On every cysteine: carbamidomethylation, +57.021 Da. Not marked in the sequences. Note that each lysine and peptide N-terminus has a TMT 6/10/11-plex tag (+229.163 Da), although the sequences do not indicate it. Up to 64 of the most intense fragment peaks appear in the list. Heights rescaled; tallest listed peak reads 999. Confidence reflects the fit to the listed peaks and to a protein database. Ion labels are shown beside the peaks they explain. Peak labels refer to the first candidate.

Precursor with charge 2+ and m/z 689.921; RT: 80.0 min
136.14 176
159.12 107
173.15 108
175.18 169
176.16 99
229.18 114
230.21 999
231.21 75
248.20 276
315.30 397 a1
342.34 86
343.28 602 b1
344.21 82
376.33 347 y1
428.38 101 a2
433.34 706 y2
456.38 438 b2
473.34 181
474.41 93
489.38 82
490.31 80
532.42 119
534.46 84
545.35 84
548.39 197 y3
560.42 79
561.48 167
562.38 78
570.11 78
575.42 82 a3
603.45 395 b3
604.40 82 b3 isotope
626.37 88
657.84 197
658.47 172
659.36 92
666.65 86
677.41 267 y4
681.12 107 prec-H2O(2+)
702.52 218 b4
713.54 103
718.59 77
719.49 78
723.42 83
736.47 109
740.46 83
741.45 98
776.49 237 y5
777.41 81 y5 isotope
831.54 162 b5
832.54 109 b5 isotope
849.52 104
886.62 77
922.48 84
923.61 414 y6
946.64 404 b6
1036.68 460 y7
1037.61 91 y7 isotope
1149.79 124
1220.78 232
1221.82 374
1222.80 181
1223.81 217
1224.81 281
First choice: ILFVEDGK
ID confidence: secure
Chemical formula: C59[13C]8H109N11[15N]2O17
Monoisotopic mass: 1377.8273 Da
Explained intensity: 48%
Bonds covered: 7 of 7
From protein: AP-1 complex subunit beta-1 (AP1B1, Q10567)
Protein positions: 833-840
Species: Homo sapiens
Measured neutral mass: 1377.827 Da
Specificity: one end was not made by the enzyme
Residues whose order the peaks leave open: none

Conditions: The specimen is from Homo sapiens. The enzyme used for digestion was trypsin. The fragmentation method was HCD, and the measurements were made on Orbitrap Fusion. Low-resolution MS/MS; allow 0.5 m/z on fragment masses.